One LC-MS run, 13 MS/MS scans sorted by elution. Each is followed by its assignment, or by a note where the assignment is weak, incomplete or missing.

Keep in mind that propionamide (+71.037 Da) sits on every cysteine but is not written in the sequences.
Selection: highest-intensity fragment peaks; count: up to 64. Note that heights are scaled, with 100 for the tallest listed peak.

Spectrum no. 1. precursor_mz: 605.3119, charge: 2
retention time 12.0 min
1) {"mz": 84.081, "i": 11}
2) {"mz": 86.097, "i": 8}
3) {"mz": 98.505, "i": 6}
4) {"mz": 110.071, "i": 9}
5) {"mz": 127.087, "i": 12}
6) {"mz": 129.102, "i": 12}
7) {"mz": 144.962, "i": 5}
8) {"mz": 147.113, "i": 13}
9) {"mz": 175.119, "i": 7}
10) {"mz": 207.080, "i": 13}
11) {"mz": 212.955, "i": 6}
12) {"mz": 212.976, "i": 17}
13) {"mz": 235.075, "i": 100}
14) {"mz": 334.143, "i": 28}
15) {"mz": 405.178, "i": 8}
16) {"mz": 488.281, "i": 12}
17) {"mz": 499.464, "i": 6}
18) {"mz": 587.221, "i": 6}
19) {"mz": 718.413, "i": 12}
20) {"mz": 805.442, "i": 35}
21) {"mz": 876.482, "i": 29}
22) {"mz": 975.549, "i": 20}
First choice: AM(+31.99)VASGSELGKK
Posterior probability: 40%
Measured neutral mass: 1208.609 Da
Fragment annotation: {"147.11": "y1", "718.41": "y7", "805.44": "y8", "876.48": "y9", "975.55": "y10", "488.28": "y10²⁺", "235.08": "b2", "334.14": "b3", "405.18": "b4", "129.10": "y1-H2O", "207.08": "a2", "84.08": "immonium K-NH3", "86.10": "immonium L/I"}

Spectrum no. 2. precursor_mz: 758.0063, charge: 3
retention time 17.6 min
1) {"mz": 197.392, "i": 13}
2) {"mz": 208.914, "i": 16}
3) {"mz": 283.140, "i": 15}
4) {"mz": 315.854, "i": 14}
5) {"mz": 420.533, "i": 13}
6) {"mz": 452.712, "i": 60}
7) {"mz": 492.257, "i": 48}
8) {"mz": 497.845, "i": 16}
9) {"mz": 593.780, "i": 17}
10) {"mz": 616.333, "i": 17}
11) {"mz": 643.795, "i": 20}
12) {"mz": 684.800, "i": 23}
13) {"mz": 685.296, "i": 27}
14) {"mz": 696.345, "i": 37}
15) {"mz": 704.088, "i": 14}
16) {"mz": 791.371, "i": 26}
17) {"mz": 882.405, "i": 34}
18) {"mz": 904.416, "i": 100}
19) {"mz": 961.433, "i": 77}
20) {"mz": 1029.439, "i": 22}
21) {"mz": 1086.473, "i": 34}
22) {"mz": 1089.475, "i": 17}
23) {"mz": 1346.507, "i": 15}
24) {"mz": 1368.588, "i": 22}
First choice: RGP(+15.99)P(+15.99)GAQGEM(+15.99)GPQGP(+15.99)P(+15.99)GEP(+15.99)GFR
Posterior probability: 35%
Measured neutral mass: 2270.997 Da
Fragment annotation: {"492.26": "y4", "791.37": "y7", "904.42": "y8", "452.71": "y8²⁺", "961.43": "y9", "593.78": "y11²⁺", "696.35": "b7", "882.41": "b9", "1029.44": "b10", "1086.47": "b11", "1368.59": "b14", "684.80": "b14²⁺", "283.14": "int. GPQ", "685.30": "b14²⁺+i"}

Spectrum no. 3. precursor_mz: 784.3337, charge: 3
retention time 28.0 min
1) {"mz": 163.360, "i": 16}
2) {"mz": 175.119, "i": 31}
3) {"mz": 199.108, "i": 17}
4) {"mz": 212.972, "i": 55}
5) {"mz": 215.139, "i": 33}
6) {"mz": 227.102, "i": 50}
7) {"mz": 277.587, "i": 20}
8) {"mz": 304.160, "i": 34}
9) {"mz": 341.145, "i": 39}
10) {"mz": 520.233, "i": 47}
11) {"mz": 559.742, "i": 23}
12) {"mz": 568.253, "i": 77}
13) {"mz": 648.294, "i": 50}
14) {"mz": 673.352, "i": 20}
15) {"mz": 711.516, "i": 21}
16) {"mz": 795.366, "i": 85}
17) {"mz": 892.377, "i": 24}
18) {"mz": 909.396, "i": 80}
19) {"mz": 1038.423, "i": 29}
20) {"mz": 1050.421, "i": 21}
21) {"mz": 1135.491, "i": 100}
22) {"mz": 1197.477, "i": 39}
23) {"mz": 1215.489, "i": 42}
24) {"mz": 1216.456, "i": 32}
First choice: ELEQHM(+15.99)QTSDPENFQSEER with an M+1 precursor
Posterior probability: 90%
Modified residues: oxidation on M6
Cleavages seen: 7 of 18
Measured neutral mass: 2349.979 Da (M+1 peak)
Fragment annotation: {"175.12": "y1", "304.16": "y2", "520.23": "y4", "648.29": "y5", "795.37": "y6", "909.40": "y7", "1135.49": "y9", "568.25": "y9²⁺", "1215.49": "b10", "892.38": "y7-NH3", "559.74": "y9-NH3²⁺", "1197.48": "b10-H2O", "215.14": "a2", "199.11": "int. PE-CO", "227.10": "int. PE", "341.15": "int. PEN"}

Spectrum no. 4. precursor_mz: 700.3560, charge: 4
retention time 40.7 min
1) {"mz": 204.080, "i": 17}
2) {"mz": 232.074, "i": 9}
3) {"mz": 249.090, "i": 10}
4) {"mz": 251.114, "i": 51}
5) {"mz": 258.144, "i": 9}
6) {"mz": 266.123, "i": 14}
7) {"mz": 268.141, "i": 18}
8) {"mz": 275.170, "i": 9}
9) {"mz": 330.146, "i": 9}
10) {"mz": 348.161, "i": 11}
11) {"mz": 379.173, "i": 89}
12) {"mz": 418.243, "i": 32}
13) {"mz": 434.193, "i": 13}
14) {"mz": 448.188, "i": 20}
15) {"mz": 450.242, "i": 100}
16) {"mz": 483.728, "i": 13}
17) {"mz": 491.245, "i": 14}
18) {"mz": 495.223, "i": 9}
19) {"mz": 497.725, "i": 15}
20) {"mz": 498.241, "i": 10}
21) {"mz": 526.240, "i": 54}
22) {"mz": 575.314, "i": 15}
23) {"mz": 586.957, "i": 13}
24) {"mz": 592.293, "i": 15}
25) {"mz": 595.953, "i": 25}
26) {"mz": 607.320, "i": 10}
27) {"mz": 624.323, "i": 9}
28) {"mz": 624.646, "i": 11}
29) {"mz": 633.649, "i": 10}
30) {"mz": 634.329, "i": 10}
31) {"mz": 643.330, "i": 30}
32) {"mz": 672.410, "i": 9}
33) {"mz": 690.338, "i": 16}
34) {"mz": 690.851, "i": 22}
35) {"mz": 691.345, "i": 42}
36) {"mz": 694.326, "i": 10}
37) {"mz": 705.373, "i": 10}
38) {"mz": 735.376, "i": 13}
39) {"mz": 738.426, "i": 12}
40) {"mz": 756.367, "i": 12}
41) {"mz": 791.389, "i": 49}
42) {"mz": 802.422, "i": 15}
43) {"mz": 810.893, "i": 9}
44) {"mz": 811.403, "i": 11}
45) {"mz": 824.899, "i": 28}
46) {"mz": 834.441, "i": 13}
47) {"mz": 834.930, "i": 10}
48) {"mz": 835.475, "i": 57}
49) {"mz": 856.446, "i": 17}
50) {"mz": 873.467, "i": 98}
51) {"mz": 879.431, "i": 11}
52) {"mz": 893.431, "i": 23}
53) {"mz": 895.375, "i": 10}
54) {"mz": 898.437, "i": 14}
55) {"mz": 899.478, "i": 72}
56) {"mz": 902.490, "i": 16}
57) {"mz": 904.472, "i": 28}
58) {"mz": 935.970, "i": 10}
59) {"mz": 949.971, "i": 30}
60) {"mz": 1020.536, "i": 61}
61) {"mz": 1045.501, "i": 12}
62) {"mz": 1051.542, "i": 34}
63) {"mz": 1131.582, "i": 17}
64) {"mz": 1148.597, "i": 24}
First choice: GCGPEKDHVYLQLHHLPPAQLAM(+15.99)R with an M+1 precursor
Posterior probability: 90%
Modified residues: oxidation on M23
Cleavages seen: 11 of 23
Species: Bos taurus
Measured neutral mass: 2797.395 Da (M+1 peak)
Fragment annotation: {"634.33": "y5", "705.37": "y6", "802.42": "y7", "899.48": "y8", "450.24": "y8²⁺", "575.31": "y10²⁺", "902.49": "y15²⁺", "1020.54": "y17²⁺", "232.07": "b2", "895.38": "b8", "448.19": "b8²⁺", "497.73": "b9²⁺", "756.37": "b13²⁺", "824.90": "b14²⁺", "893.43": "b15²⁺", "595.95": "b15³⁺", "949.97": "b16²⁺", "633.65": "b16³⁺", "738.43": "y7-CH4SO", "835.48": "y8-CH4SO", "418.24": "y8-CH4SO²⁺", "204.08": "a2"}

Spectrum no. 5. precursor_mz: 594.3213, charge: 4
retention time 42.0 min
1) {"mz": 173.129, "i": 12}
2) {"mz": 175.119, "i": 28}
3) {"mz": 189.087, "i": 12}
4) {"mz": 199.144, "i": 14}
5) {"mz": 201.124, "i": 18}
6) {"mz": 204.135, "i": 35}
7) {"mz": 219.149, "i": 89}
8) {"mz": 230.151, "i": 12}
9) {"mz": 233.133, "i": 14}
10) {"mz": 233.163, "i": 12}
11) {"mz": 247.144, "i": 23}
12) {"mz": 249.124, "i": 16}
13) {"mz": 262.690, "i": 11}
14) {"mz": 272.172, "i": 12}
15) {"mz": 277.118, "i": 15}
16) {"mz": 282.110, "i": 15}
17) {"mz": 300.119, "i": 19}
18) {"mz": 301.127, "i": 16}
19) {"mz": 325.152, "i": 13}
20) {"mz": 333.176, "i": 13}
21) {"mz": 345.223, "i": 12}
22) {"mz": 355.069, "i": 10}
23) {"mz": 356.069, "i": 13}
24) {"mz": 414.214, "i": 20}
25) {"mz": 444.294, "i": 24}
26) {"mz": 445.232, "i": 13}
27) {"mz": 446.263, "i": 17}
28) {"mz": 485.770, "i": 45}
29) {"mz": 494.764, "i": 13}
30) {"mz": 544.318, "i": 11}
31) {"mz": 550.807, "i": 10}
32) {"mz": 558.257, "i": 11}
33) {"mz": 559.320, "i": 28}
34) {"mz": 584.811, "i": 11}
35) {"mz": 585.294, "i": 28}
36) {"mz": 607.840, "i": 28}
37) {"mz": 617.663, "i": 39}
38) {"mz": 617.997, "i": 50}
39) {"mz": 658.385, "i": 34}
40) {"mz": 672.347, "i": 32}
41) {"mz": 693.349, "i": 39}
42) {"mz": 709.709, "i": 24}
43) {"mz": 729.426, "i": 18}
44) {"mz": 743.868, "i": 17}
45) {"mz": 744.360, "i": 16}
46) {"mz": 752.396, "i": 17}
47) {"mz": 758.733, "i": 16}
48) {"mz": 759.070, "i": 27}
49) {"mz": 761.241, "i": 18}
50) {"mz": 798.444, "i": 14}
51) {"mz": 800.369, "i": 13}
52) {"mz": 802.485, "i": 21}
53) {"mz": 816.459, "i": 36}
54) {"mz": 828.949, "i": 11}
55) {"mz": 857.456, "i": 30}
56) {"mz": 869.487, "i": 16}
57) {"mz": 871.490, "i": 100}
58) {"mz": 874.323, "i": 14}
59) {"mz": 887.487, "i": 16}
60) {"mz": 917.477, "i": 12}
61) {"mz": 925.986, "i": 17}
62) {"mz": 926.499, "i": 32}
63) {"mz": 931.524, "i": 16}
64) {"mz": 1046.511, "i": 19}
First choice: VFIYHGSANGINTKPTQVLEGK with an M+1 precursor
Posterior probability: 99%
Modified residues: none
Cleavages seen: 11 of 21
Species: Bos taurus
Measured neutral mass: 2373.256 Da (M+1 peak)
Fragment annotation: {"204.14": "y2", "333.18": "y3", "446.26": "y4", "871.49": "y8", "607.84": "y11²⁺", "828.95": "y16²⁺", "857.46": "y17²⁺", "925.99": "y18²⁺", "617.66": "y18³⁺", "709.71": "y20³⁺", "758.73": "y21³⁺", "247.14": "b2", "1046.51": "b10", "917.48": "y18-NH3²⁺", "219.15": "a2", "414.21": "int. IYH", "618.00": "y18³⁺+i", "759.07": "y21³⁺+i"}

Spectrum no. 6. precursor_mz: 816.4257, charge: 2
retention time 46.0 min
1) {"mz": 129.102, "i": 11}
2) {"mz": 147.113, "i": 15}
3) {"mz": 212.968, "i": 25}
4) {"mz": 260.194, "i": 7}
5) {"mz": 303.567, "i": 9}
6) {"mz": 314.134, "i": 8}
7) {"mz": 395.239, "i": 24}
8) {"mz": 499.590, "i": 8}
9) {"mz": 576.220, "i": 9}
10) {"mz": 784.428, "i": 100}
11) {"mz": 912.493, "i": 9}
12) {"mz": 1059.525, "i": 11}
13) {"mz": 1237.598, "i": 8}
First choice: (+27.99)-LPRPPPPEM(+15.99)PESLK
Posterior probability: 40%
Measured neutral mass: 1630.837 Da
Fragment annotation: {"147.11": "y1", "260.19": "y2", "1237.60": "y11", "395.24": "b3", "912.49": "b8", "1059.53": "b9", "129.10": "y1-H2O", "784.43": "prec-CH4SO²⁺", "314.13": "int. PES"}

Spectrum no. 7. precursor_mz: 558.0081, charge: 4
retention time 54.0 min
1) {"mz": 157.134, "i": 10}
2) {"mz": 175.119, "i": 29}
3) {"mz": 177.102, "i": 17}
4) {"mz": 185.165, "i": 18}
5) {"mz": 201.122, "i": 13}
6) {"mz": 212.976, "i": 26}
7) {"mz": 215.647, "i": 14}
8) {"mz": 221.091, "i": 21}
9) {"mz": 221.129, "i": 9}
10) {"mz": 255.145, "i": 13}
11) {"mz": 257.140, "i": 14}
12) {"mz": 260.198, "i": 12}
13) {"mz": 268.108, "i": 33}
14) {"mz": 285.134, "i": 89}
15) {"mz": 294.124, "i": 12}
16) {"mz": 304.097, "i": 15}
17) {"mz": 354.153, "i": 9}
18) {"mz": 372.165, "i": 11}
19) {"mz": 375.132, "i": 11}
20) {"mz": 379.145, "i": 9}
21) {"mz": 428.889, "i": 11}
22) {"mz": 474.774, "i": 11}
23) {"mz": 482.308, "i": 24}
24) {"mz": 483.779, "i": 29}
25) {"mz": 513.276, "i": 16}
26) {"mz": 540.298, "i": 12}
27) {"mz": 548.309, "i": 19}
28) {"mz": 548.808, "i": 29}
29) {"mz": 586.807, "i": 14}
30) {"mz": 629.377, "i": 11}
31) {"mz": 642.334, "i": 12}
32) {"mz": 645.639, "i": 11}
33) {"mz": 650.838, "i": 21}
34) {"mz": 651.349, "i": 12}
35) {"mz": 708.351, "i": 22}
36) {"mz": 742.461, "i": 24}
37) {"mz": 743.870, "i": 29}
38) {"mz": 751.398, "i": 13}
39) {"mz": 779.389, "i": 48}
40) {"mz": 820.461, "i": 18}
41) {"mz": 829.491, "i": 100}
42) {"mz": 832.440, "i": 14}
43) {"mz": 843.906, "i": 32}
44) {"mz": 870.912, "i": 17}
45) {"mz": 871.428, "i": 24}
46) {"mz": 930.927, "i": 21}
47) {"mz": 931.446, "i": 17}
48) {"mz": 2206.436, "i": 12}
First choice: YGFCEAADQFHTLDEVRR with an M+1 precursor
Posterior probability: 99%
Modified residues: only the fixed ones
Cleavages seen: 11 of 17
Species: Bos taurus
Measured neutral mass: 2228.003 Da (M+1 peak)
Fragment annotation: {"175.12": "y1", "215.65": "y3²⁺", "513.28": "y8²⁺", "586.81": "y9²⁺", "650.84": "y10²⁺", "708.35": "y11²⁺", "743.87": "y12²⁺", "779.39": "y13²⁺", "843.91": "y14²⁺", "930.93": "y15²⁺", "221.09": "b2", "375.13": "int. CEA"}

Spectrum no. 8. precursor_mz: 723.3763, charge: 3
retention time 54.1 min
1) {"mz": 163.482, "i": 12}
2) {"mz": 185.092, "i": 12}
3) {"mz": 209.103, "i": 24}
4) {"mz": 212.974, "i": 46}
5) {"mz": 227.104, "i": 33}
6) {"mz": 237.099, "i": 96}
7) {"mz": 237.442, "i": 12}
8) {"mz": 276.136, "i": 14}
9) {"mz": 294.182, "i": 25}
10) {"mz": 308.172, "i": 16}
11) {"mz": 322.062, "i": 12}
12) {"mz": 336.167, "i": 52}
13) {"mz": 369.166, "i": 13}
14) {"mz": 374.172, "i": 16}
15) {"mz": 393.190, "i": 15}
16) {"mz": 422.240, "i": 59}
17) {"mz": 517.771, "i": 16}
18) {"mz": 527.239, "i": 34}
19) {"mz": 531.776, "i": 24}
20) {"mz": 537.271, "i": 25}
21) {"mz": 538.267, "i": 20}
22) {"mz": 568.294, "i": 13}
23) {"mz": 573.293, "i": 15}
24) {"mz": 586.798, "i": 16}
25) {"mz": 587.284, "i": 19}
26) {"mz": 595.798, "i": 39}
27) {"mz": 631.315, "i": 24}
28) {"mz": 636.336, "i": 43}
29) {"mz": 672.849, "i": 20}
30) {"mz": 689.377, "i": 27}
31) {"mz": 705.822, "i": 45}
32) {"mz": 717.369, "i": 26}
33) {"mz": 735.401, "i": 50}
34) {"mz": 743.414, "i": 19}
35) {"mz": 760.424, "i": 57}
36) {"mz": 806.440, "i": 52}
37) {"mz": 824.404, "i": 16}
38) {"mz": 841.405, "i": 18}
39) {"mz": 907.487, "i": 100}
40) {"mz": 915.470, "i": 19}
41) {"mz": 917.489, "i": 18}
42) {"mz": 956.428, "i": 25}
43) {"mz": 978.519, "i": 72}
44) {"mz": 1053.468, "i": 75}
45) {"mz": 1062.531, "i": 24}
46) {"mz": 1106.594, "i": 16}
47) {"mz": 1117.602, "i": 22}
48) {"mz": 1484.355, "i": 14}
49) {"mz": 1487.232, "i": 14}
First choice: (+27.99)-AHVGKPAPEFQATAVVDGAFK
Posterior probability: 80%
Measured neutral mass: 2167.107 Da
Fragment annotation: {"294.18": "y2", "422.24": "y4", "537.27": "y5", "636.34": "y6", "735.40": "y7", "806.44": "y8", "907.49": "y9", "978.52": "y10", "1106.59": "y11", "237.10": "b2", "336.17": "b3", "393.19": "b4", "689.38": "b7", "915.47": "b9", "1062.53": "b10", "531.78": "b10²⁺", "595.80": "b11²⁺", "631.32": "b12²⁺", "717.37": "b14²⁺", "586.80": "b11-H2O²⁺", "587.28": "b11-NH3²⁺", "672.85": "b13-H2O²⁺", "209.10": "a2", "308.17": "a3", "227.10": "int. PE", "276.14": "int. FQ", "374.17": "int. PEF"}

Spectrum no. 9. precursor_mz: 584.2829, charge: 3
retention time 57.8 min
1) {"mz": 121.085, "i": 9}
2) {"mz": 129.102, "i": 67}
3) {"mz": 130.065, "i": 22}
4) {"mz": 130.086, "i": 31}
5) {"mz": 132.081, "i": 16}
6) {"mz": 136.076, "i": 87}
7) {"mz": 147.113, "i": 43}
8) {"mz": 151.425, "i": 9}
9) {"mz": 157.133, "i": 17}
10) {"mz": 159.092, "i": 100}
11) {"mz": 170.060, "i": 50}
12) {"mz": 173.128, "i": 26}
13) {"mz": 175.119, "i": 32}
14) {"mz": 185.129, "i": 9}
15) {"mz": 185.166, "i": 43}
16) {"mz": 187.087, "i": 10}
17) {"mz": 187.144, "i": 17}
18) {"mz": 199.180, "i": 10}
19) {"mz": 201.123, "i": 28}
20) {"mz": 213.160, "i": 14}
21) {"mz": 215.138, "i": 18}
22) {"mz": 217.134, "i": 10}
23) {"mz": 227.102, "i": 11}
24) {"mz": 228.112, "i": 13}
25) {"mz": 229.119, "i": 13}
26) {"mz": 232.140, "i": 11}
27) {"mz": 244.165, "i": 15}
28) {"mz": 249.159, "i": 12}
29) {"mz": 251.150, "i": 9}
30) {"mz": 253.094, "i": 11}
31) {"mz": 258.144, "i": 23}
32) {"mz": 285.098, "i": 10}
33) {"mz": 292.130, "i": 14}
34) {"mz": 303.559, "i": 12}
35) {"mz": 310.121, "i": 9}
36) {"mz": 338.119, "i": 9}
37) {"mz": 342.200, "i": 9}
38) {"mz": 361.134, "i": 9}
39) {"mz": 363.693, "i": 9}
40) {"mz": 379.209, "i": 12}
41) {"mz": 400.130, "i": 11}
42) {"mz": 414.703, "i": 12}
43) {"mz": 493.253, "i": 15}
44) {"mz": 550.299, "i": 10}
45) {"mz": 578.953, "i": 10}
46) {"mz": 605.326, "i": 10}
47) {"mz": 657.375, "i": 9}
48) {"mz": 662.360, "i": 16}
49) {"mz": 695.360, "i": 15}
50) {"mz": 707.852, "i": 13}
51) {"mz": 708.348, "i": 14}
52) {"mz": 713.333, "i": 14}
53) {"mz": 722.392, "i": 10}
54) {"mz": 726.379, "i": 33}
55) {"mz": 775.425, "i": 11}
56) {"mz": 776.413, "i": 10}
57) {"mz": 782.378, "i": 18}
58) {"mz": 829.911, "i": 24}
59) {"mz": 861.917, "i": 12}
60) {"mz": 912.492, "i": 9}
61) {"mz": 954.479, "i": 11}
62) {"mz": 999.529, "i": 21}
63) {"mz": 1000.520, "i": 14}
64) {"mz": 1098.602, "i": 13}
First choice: WCYQVSHLSWLEK with an M+1 precursor
Posterior probability: 99%
Modified residues: only the fixed ones
Cleavages seen: 8 of 12
Species: Bos taurus
Measured neutral mass: 1749.827 Da (M+1 peak)
Fragment annotation: {"147.11": "y1", "662.36": "y5", "775.43": "y6", "912.49": "y7", "999.53": "y8", "1098.60": "y9", "695.36": "y11²⁺", "782.38": "y12²⁺", "361.13": "b2", "129.10": "y1-H2O", "130.09": "y1-NH3", "258.14": "y2-H2O", "379.21": "y6-H2O²⁺", "605.33": "y10-NH3²⁺", "136.08": "immonium Y", "159.09": "immonium W"}

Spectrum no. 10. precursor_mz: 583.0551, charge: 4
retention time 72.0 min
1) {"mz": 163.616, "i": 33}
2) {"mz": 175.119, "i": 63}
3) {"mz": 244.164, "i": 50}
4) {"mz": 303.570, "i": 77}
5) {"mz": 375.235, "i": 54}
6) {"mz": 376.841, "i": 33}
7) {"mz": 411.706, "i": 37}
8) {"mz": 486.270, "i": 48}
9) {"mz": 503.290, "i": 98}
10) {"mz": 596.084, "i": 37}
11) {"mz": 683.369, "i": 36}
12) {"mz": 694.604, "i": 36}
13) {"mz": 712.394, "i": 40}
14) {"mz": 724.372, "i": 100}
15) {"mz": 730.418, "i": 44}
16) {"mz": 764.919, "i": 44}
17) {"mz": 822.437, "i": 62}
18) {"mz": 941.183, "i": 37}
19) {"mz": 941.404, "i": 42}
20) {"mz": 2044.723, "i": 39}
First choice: GALWGAEDITRLDEAGGLQSLR with an M+1 precursor
Posterior probability: 90%
Modified residues: none
Cleavages seen: 6 of 21
Species: Bos taurus
Measured neutral mass: 2328.191 Da (M+1 peak)
Fragment annotation: {"175.12": "y1", "375.24": "y3", "503.29": "y4", "730.42": "y7", "764.92": "y14²⁺", "822.44": "y15²⁺", "486.27": "y4-NH3"}

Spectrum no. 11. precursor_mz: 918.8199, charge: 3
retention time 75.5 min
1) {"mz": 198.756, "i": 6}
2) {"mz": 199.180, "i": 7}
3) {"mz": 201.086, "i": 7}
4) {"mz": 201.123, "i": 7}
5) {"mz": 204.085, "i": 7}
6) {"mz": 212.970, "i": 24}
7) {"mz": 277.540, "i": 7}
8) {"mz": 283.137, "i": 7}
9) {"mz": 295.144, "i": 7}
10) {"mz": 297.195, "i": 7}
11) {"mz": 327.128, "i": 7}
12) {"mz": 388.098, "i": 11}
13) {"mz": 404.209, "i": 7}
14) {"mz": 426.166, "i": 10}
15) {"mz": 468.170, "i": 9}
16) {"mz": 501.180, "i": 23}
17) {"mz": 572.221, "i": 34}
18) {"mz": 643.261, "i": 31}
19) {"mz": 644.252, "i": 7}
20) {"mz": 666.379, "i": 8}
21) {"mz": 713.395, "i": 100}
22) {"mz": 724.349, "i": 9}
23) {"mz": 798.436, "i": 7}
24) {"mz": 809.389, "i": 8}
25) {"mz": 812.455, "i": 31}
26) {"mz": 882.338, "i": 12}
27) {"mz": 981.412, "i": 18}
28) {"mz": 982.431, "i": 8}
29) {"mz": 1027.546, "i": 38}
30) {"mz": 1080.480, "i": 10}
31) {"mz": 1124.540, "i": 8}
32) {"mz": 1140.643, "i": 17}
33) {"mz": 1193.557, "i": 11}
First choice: LLQAADSFKDQTFFLSQVPQEALR with an M+2 precursor
Posterior probability: 60%
Measured neutral mass: 2753.438 Da (M+2 peak)
Fragment annotation: {"713.40": "y6", "812.46": "y7", "1027.55": "y9", "1140.64": "y10", "199.18": "a2"}

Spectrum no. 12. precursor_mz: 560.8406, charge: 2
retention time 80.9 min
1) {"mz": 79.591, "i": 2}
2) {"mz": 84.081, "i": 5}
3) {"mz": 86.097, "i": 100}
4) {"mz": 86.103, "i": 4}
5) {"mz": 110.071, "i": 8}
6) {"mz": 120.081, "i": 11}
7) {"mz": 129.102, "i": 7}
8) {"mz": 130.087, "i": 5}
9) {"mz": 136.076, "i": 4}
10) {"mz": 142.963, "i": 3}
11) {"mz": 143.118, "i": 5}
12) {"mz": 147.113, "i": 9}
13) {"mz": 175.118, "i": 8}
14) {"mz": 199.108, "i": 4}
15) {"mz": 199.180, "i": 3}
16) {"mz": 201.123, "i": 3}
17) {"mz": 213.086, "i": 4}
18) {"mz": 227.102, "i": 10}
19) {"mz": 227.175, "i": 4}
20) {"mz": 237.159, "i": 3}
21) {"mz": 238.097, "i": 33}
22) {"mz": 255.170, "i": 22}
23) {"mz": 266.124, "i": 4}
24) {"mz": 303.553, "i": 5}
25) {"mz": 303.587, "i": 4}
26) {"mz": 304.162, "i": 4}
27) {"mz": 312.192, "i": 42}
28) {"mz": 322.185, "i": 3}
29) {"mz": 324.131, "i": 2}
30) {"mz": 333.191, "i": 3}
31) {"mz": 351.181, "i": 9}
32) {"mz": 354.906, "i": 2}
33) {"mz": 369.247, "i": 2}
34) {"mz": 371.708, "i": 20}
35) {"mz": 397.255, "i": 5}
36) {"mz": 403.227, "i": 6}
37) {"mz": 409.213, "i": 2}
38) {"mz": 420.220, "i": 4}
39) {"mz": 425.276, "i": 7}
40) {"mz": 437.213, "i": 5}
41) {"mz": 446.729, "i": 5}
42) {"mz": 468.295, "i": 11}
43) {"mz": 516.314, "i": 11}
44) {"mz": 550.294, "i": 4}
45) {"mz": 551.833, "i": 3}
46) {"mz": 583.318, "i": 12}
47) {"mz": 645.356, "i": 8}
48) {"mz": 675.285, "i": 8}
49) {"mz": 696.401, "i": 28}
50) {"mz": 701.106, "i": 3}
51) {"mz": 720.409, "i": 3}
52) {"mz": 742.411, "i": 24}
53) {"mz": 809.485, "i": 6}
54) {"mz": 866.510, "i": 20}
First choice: (+27.99)-ILGLLDAHLK
Posterior probability: 90%
Modified residues: formylation on the N-terminus
Cleavages seen: 7 of 9
Measured neutral mass: 1119.667 Da
Fragment annotation: {"147.11": "y1", "397.26": "y3", "468.30": "y4", "583.32": "y5", "696.40": "y6", "809.49": "y7", "866.51": "y8", "255.17": "b2", "312.19": "b3", "425.28": "b4", "129.10": "y1-H2O", "130.09": "y1-NH3", "237.16": "b2-H2O", "227.18": "a2", "551.83": "prec-H2O²⁺", "322.19": "int. AHL", "324.13": "int. DAH", "437.21": "int. LDAH", "84.08": "immonium K-NH3", "86.10": "immonium L/I", "110.07": "immonium H"}

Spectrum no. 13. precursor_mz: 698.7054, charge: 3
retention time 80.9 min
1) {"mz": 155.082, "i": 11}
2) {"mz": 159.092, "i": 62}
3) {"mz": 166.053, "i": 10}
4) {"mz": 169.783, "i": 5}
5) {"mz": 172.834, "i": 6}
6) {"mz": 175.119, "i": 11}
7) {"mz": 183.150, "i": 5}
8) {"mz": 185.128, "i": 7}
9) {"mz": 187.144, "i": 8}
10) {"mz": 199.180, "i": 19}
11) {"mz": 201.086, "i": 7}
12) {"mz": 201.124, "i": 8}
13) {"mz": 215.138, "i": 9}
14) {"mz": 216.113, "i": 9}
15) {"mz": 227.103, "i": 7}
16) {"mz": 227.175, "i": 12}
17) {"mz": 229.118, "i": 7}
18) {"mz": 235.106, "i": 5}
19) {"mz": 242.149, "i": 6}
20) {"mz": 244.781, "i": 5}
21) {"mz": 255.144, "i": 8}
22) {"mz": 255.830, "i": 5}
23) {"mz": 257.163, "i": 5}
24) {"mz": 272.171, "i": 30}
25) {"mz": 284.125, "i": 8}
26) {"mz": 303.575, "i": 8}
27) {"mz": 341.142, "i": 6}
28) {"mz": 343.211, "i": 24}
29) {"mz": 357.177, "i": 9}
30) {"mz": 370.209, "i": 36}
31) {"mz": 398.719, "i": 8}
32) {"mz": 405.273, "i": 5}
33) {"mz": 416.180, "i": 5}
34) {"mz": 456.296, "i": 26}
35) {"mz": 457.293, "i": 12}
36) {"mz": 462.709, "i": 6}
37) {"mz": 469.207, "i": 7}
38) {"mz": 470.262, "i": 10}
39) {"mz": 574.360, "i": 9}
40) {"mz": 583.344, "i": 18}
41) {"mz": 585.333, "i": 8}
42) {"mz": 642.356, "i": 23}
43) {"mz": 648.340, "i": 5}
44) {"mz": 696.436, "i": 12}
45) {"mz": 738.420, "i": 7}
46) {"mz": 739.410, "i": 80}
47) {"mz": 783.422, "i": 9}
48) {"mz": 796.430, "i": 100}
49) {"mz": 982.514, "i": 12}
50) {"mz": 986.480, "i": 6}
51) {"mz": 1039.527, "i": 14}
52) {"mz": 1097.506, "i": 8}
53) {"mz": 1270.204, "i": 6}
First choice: LLDQLLAESAGWGPGELAPR with an M+1 precursor
Posterior probability: 99%
Modified residues: none
Cleavages seen: 14 of 19
Species: Bos taurus
Measured neutral mass: 2093.094 Da (M+1 peak)
Fragment annotation: {"175.12": "y1", "272.17": "y2", "343.21": "y3", "456.30": "y4", "585.33": "y5", "642.36": "y6", "739.41": "y7", "370.21": "y7²⁺", "796.43": "y8", "398.72": "y8²⁺", "982.51": "y9", "1039.53": "y10", "227.18": "b2", "470.26": "b4", "583.34": "b5", "696.44": "b6", "255.14": "y2-NH3", "199.18": "a2", "155.08": "int. GP", "185.13": "int. LA", "201.09": "int. AE", "201.12": "int. LD-CO", "229.12": "int. LD", "242.15": "int. QL", "284.13": "int. PGE", "357.18": "int. LDQ", "159.09": "immonium W"}

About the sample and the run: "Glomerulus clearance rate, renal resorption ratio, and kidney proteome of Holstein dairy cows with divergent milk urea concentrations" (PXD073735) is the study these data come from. Species of origin: Bos taurus. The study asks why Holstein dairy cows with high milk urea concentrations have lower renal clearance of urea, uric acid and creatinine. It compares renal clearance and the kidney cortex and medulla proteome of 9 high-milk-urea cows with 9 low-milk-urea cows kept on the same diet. Protein digestion was performed with trypsin. MS instrument: Q Exactive HF.